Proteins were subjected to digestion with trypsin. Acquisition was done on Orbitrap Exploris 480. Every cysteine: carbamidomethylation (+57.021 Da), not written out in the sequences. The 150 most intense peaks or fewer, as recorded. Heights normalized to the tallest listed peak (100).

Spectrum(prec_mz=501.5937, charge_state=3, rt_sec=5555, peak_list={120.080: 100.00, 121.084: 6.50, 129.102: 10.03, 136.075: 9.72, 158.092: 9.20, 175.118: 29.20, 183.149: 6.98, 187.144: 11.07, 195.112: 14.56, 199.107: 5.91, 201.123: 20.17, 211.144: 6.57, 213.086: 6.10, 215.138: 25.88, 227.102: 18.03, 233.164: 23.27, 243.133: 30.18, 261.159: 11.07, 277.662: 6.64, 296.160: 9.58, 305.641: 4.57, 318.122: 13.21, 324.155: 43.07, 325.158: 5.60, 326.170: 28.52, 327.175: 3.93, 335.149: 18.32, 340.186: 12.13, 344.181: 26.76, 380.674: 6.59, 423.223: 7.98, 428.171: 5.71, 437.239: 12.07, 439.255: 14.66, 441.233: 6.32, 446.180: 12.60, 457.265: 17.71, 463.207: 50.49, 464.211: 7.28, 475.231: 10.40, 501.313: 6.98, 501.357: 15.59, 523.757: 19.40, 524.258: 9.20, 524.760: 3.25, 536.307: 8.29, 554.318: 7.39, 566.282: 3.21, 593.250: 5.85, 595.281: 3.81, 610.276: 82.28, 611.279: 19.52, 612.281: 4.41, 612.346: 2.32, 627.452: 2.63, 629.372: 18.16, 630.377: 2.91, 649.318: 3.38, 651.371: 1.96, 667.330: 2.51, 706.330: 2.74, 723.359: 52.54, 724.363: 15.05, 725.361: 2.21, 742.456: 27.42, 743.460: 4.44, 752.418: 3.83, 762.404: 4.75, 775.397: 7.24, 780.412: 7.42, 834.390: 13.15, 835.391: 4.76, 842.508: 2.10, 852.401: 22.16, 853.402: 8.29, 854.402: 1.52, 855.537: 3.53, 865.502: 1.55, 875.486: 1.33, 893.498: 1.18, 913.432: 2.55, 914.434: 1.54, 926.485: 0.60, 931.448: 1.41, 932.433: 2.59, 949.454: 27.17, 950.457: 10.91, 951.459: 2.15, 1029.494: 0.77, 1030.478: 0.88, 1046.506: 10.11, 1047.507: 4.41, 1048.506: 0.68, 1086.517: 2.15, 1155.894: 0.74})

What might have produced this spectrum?
IETLPPELFQCR, probability 0.99

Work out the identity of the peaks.
Imm-F: 120.080
Imm-F+i: 121.084
y1-NH3: 158.092
y1: 175.118
internal LP-CO: 183.149
internal PP: 195.112
internal PE-CO: 199.107
internal LP: 211.144
a2: 215.138
internal PE: 227.102
internal LF-CO: 233.164
b2: 243.133
internal LF: 261.159
y4^2: 305.641
y2-NH3: 318.122
internal PPE: 324.155
internal PPE+i: 325.158
b3-H2O: 326.170
b3-H2O+i: 327.175
y2: 335.149
internal PEL: 340.186
b3: 344.181
internal LPPE: 437.239
b4-H2O: 439.255
internal ETLP: 441.233
y3-NH3: 446.180
b4: 457.265
y3: 463.207
y3+i: 464.211
y7^2: 475.231
y8^2: 523.757
y8^2+i: 524.258
y8^2+2i: 524.760
b5-H2O: 536.307
b5: 554.318
y4-NH3: 593.250
y4: 610.276
y4+i: 611.279
y4+2i: 612.281
b6: 651.371
y5-NH3: 706.330
y5: 723.359
y5+i: 724.363
y5+2i: 725.361
a7: 752.418
b7-H2O: 762.404
b7: 780.412
y6-H2O: 834.390
y6-H2O+i: 835.391
y6: 852.401
y6+i: 853.402
y6+2i: 854.402
a8: 865.502
b8-H2O: 875.486
b8: 893.498
y7-H2O: 931.448
y7-NH3: 932.433
y7: 949.454
y7+i: 950.457
y7+2i: 951.459
y8: 1046.506
y8+i: 1047.507
y8+2i: 1048.506

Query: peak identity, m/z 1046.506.
m/z 1046.506 is y8: the last 8 residues (PPELFQCR), charge 1+.

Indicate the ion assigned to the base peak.
The ion Imm-F accounts for m/z 120.080: the immonium ion of phenylalanine.